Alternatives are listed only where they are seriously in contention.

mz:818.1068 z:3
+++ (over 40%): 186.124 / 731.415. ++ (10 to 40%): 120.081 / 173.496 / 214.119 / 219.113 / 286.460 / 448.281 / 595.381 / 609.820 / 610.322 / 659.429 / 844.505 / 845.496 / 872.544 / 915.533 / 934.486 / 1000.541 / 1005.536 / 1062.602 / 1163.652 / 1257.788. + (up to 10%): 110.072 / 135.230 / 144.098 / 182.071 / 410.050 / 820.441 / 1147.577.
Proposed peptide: NVPLHVLVC[Carboxymethyl]NAATFALPWSLTK
Confidence in the match: highly likely, 90%
Mods: carboxymethylation on C9
Elemental formula: C114H178N28O30S
Theoretical neutral mass: 2451.2984 Da
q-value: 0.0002
Species: Homo sapiens
Observed mass: 2451.299 Da
What each peak is:
* 110.072 = immonium H
* 120.081 = immonium F
* 186.124 = a2
* 214.119 = b2
* 219.113 = int. FA
* 448.281 = y4
* 609.820 = b11 2+
* 610.322 = b11 2+ isotope
* 659.429 = int. PLHVLV
* 731.415 = y6
* 844.505 = y7
* 872.544 = b8
* 915.533 = y8
* 1062.602 = y9
* 1147.577 = b10
* 1163.652 = y10

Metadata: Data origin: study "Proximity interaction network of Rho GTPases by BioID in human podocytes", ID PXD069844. Biological source: Homo sapiens. Recorded for this sample: material: immortalized podocytes, streptavidin pulldown; treatment: BioID bait Rac1; genotype: wild type. The proteins had been digested by trypsin. The mass spectrometer was Orbitrap Fusion.